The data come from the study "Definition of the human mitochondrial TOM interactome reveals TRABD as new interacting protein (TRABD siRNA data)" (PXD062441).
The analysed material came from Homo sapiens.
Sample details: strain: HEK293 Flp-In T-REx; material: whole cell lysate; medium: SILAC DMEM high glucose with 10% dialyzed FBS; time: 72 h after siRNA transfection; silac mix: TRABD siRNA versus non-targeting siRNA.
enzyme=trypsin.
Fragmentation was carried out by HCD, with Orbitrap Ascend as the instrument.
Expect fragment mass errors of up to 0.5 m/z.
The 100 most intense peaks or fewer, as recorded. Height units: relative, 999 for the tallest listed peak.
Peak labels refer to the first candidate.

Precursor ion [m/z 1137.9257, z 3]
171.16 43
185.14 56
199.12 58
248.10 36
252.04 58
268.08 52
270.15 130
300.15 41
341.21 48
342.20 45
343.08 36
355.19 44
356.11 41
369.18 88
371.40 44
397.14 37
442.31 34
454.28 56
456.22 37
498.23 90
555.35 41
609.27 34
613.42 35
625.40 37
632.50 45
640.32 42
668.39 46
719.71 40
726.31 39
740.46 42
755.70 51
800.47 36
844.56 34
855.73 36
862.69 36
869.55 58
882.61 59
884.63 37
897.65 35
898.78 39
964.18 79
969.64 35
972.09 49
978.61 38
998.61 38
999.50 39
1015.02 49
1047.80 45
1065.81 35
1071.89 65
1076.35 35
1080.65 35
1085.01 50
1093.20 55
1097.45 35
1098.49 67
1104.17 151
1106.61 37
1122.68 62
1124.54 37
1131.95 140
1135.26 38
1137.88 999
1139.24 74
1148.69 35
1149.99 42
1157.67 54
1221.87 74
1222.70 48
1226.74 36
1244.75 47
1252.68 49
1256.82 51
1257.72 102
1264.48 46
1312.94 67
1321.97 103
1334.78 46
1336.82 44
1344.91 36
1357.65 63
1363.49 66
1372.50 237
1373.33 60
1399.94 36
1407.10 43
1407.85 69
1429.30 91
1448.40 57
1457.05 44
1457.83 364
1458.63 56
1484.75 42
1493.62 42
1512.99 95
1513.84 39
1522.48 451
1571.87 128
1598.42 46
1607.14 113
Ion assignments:
185.14: y1 +R[Label:13C(6)15N(4)]
740.46: y6
869.55: y7 +E
998.61: y8 +E
1097.45: y9 +V
1334.78: y11 +TK[Label:13C(6)15N(2)]
964.18: y16++
1093.20: y18++ +EE
1157.67: y19++ +E
1257.72: y21++ +AE
1372.50: y23++ +TE
1429.30: y24++ +L
1522.48: y26++ +EG
1571.87: y27++ +V
1104.17: y29+++ +PA
199.12: b2 +TP
270.15: b3 +A
369.18: b4 +V
555.35: b6 +EG
668.39: b7 +L
969.64: b10 +TEA
1098.49: b11 +E
1336.82: b24++
1080.65: y9-NH3
1148.69: y19-H2O++
171.16: a2
341.21: a4
640.32: a7
498.23: b5 or y4
1457.83: b26++ or y25++
1131.95: precursor-H2O+++
Proposed peptides: {"TPAVEGLTEAEEEELR[Label:13C(6)15N(4)]AELTK[Label:13C(6)15N(2)]VEEEIVTLR[Label:13C(6)15N(4)]": "99%"}
Elemental formula: C127[13C]18H243N27[15N]10O55
Calculated monoisotopic mass: 3410.7663 Da
Precursor mass error: -3.2 ppm
Intensity explained: 41%
Backbone bonds with an ion: 17 of 29
Species: Homo sapiens
Measured neutral mass: 3410.755 Da
Residues the ladder does not order: E5-G6, T8-E9, L15-L19, T20-K21, E25-L29